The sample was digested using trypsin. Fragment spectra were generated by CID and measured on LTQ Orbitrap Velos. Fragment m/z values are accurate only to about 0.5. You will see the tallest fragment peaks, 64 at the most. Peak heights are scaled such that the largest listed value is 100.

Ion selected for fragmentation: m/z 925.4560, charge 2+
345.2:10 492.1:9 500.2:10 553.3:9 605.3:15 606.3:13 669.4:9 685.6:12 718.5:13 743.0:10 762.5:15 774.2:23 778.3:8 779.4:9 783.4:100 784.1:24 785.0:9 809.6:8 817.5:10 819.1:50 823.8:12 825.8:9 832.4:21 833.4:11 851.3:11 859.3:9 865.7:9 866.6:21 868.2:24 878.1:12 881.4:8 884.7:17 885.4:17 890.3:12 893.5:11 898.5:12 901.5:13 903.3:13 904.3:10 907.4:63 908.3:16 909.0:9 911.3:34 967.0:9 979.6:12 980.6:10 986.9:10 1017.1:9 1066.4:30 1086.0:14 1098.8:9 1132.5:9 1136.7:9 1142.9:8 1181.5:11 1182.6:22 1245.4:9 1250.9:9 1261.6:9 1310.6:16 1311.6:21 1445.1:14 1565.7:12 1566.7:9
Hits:
#1 VNAPSAQ[+0.9840]DSFNILM[+15.9949]GIR (confidence 98%)
Monoisotopic mass: 1848.9040 Da
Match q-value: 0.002
Order not fixed by the main ion series: V1-N2, P4-A6, G15-R17
Assignments: 345.2 = y3, 492.1 = y4, 605.3 = y5, 669.4 = b7, 718.5 = y6, 783.4 = y14++, 819.1 = y15++, 832.4 = y7, 833.4 = y7 iso1, 979.6 = y8, 1066.4 = y9, 1132.5 = b11, 1181.5 = y10, 1245.4 = b12, 1310.6 = y11, 1565.7 = y14, 1566.7 = y14 iso1